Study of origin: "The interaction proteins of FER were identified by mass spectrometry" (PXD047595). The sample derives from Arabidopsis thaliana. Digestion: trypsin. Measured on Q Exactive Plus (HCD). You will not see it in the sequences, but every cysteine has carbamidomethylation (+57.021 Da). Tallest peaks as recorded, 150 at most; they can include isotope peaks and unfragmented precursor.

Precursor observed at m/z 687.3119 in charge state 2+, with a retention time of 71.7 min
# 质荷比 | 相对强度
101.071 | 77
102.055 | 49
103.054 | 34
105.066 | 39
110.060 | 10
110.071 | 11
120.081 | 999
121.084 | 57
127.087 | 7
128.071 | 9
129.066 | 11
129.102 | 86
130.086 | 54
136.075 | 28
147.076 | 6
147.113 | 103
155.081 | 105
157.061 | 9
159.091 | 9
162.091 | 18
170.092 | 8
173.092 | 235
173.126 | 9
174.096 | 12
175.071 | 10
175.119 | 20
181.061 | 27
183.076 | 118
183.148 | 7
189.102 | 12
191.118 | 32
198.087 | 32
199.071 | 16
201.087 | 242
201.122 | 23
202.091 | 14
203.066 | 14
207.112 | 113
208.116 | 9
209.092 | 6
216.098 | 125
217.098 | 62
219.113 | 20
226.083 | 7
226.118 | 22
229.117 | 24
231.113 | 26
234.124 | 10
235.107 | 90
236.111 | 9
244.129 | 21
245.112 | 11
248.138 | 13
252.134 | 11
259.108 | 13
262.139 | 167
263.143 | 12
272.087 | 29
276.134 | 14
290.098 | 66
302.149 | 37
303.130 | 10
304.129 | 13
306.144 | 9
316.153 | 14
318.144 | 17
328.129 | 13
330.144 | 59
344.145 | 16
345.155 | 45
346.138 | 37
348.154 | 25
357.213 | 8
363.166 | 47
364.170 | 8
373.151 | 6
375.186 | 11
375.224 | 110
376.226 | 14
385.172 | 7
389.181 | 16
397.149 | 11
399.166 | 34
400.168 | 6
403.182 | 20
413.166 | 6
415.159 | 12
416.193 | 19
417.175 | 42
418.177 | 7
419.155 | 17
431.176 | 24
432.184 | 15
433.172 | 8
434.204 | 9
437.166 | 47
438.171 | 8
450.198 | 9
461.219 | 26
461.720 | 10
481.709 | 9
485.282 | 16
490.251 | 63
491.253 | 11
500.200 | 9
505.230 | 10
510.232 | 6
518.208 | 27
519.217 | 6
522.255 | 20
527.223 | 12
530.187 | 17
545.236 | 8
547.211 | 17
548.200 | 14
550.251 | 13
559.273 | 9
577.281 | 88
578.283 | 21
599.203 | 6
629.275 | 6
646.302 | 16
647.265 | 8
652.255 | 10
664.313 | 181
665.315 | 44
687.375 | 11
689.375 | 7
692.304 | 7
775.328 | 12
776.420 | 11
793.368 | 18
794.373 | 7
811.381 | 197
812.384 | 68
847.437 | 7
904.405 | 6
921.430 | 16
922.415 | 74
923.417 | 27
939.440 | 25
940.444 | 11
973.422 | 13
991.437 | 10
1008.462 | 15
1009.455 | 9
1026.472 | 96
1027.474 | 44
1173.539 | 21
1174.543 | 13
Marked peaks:
  147.113 y1+ +K
  262.139 y2+ +D
  375.224 y3+ +L
  490.251 y4+ +D
  577.281 y5+ +S
  664.313 y6+ +S
  811.381 y7+ +F
  939.440 y8+ +Q
  1026.472 y9+ +S
  1173.539 y10+ +F
  201.087 b2+ +EA
  348.154 b3+ +F
  129.102 y1-H2O+
  130.086 y1-NH3+
  244.129 y2-H2O+
  245.112 y2-NH3+
  357.213 y3-H2O+
  559.273 y5-H2O+
  646.302 y6-H2O+
  793.368 y7-H2O+
  921.430 y8-H2O+
  922.415 y8-NH3+
  461.219 y8-H2O++
  1008.462 y9-H2O+
  505.230 y9-NH3++
  183.076 b2-H2O+
  330.144 b3-H2O+
  417.175 b4-H2O+
  545.236 b5-H2O+
  692.304 b6-H2O+
  102.055 a1+
  173.092 a2+
  147.076 int SS-CO
  157.061 int SS-H2O
  175.071 int SS
  191.118 int AF-CO
  198.087 int SQ-H2O
  201.122 int DL-CO
  203.066 int SD
  207.112 int FS-CO
  216.098 int SQ
  217.098 int FS-H2O
  219.113 int AF
  229.117 int DL
  235.107 int FS
  248.138 int QF-CO
  272.087 int SSD-H2O
  276.134 int QF
  290.098 int SSD
  306.144 int AFS
  344.145 int DLD
  345.155 int FSQ-H2O
  363.166 int FSQ
  403.182 int SSDL
  431.176 int SDLD
  434.204 int AFSQ
  437.166 int FSSD
  450.198 int SQFS
  510.232 int FSQF
  101.071 Q immonium
  120.081 F immonium
  121.084 F immonium iso1
  174.096 a2+ iso1
  202.091 b2+ iso1
  208.116 int FS-CO iso1
  236.111 int FS iso1
  263.143 y2+ iso1
  364.170 int FSQ iso1
  376.226 y3+ iso1
  418.177 b4-H2O+ iso1
  438.171 int FSSD iso1
  461.720 y8-H2O++ iso1
  491.253 y4+ iso1
  578.283 y5+ iso1
  665.315 y6+ iso1
  794.373 y7-H2O+ iso1
  812.384 y7+ iso1
  923.417 y8-NH3+ iso1
  940.444 y8+ iso1
  1027.474 y9+ iso1
  1174.543 y10+ iso1
Suggested sequence: EAFSQFSSDLDK (confidence 0.99)
Modifications: none; Elemental formula: C60H88N14O23; Calculated monoisotopic mass: 1372.6147 Da; Backbone bonds with an ion: 10 of 11; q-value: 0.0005; Taxon: Arabidopsis thaliana; Specificity: one end was not made by the enzyme; Order not fixed by the main ion series: E1-A2